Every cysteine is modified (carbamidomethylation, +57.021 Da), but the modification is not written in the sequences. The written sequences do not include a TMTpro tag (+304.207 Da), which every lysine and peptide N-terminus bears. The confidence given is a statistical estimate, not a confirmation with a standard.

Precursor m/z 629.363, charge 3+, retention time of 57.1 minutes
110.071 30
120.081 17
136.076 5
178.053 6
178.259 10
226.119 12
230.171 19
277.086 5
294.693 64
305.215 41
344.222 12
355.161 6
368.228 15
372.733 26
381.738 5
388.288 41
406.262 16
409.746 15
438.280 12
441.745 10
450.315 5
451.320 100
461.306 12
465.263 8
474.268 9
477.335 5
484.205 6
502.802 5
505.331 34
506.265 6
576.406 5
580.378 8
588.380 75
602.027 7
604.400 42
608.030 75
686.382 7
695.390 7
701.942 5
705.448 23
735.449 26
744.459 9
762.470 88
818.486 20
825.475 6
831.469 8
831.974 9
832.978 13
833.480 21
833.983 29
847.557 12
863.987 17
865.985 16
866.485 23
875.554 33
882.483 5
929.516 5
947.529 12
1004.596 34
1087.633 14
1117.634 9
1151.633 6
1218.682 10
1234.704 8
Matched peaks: y1 451.320 | b5 762.470 | parent-CH4SO 3+ 608.030 | y2 588.380 | y2 2+ 294.693 | b3 604.400 | tag ion 305.215 | b2 505.331 | b7 1004.596 | b6 875.554 | imm. H 110.071 | y3 735.449 | b4 705.448 | y4-CH4SO 818.486 | imm. F 120.081 | b1 406.262 | y4-CH4SO 2+ 409.746 | y3 2+ 368.228 | b8-CH4SO 1087.633 | y5-CH4SO 947.529 | a6 847.557 | y8-CH4SO 1218.682 | y4 2+ 441.745 | y5-CH4SO 2+ 474.268 | b5-H2O 744.459 | y7-CH4SO 1117.634 | b9-CH4SO 1234.704 | b8 1151.633 | y5 2+ 506.265 | internal EM[Oxidation] 277.086 | a2 477.335 | y4 882.483 | a3 576.406
Candidates, best first: {"TVVTGIEM[Oxidation]FHK": 0.99}
Elemental formula: C73[13C]14H142N16[15N]4O23S; Intensity explained: 70%; From protein: Elongation factor Tu, mitochondrial (Tufm, Q8BFR5); Location: 301-311; Taxon: Mus musculus; Order not fixed by the main ion series: none

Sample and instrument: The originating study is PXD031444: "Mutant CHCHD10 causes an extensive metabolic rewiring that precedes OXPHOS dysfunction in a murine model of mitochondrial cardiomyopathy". Sample source (organism): Mus musculus. Sample details: material: heart. Protease used: trypsin. Instrument and fragmentation method: Orbitrap Fusion Lumos, HCD.